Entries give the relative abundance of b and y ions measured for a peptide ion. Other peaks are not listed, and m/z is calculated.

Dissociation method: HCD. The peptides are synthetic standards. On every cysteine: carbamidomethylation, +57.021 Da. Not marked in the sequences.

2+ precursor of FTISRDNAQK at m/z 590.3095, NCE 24
147.113,67[y1] 249.123,37[b2] 275.171,19[y2] 346.208,11[y3] 409.709,5[y7(2+)] 449.239,2[b4]
453.227,8[b8(2+)] 460.251,45[y4] 466.251,37[y8(2+)] 516.775,37[y9(2+)] 517.257,17[b9(2+)] 575.278,7[y5]
605.341,10[b5] 720.367,49[b6] 731.379,7[y6] 818.411,27[y7] 834.410,14[b7] 905.448,55[b8]
931.496,35[y8] 1032.543,6[y9] 1033.506,100[b9]

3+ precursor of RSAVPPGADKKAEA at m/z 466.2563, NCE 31
256.153,7[b5(2+)] 273.666,1[y5(2+)] 315.178,8[b3] 366.698,2[y7(2+)] 414.246,100[b4] 418.230,3[y4]
443.735,9[y9(2+)] 492.261,33[y10(2+)] 511.299,1[b5] 546.325,3[y5] 554.317,1[b11(2+)] 589.836,2[b12(2+)]
654.357,2[b13(2+)] 661.352,4[y6] 665.373,4[b7] 732.389,2[y7] 789.410,10[y8] 851.437,1[b9]
886.463,20[y9]

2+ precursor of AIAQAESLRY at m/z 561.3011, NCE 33
182.081,2[y1] 185.128,50[b2] 256.166,10[b3] 338.182,8[y2] 384.224,3[b4] 451.266,5[y3]
455.261,1[b5] 538.298,27[y4] 667.341,38[y5] 738.378,96[y6] 866.437,38[y7] 937.474,100[y8]
940.521,1[b9] 1050.558,1[y9]

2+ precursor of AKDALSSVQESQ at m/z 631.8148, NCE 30
147.076,100[y1] 200.139,8[b2] 234.108,67[y2] 315.166,12[b3] 363.151,8[y3] 386.203,8[b4]
386.714,2[b8(2+)] 450.743,2[b9(2+)] 491.210,15[y4] 499.287,21[b5] 515.264,5[b10(2+)] 558.780,2[b11(2+)]
586.320,14[b6] 590.278,5[y5] 673.352,9[b7] 677.310,3[y6] 764.342,6[y7] 772.420,17[b8]
900.479,15[b9] 1029.521,16[b10] 1116.553,14[b11]

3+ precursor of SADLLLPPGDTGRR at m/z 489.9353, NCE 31
159.076,15[b2] 175.119,8[y1] 245.148,1[y4(2+)] 274.103,36[b3] 379.699,18[y7(2+)] 387.187,11[b4]
428.225,100[y8(2+)] 484.767,41[y9(2+)] 489.289,13[y4] 500.271,4[b5] 541.309,27[y10(2+)] 597.851,14[y11(2+)]
655.365,22[y12(2+)] 661.338,2[y6] 758.390,11[y7] 855.443,10[y8]

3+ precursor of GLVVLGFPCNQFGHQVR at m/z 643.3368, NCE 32
171.113,14[b2] 175.119,5[y1] 270.181,36[b3] 274.187,2[y2] 369.250,9[b4] 402.246,6[y3]
539.355,5[b6] 573.267,7[y9(2+)] 596.326,9[y5] 621.793,100[y10(2+)] 695.328,10[y11(2+)] 723.838,18[y12(2+)]
743.395,10[y6] 780.380,18[y13(2+)] 829.915,5[y14(2+)] 871.453,6[y7] 985.496,9[y8] 1145.527,4[y9]
1242.580,14[y10]

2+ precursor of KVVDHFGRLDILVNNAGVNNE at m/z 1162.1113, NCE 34
148.060,12[y1] 228.171,13[b2] 262.103,42[y2] 327.239,24[b3] 376.146,68[y3] 442.266,96[b4]
475.215,14[y4] 532.236,21[y5] 579.325,45[b5] 584.317,47[b10(2+)] 603.273,21[y6] 640.859,57[b11(2+)]
697.401,64[b12(2+)] 717.316,11[y7] 726.393,53[b6] 746.935,47[b13(2+)] 783.415,18[b7] 803.957,47[b14(2+)]
831.359,13[y8] 860.978,58[b15(2+)] 896.497,76[b16(2+)] 925.008,85[b17(2+)] 939.516,24[b8] 941.482,9[y17(2+)]
974.542,46[b18(2+)] 1031.563,30[b19(2+)] 1052.600,16[b9] 1088.585,16[b20(2+)] 1167.627,100[b10] 1280.711,35[b11]
1393.795,27[b12] 1492.863,25[b13]

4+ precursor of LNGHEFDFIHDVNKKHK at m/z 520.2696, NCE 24
147.113,15[y1] 228.134,10[b2] 284.172,6[y2] 335.858,4[y8(3+)] 373.552,4[y9(3+)] 377.240,6[y6(2+)]
407.180,4[b7(2+)] 422.575,12[y10(3+)] 434.754,2[y7(2+)] 480.714,4[b8(2+)] 503.283,29[y8(2+)] 509.940,2[y12(3+)]
559.825,10[y9(2+)] 598.641,8[y14(3+)] 598.969,10[b15(3+)] 617.648,44[y15(3+)] 633.359,8[y10(2+)] 644.655,12[b16(3+)]
655.662,100[y16(3+)] 663.299,6[b11(2+)] 690.873,4[y11(2+)] 764.407,4[y12(2+)] 813.353,6[b7] 828.928,4[y13(2+)]
960.421,6[b8]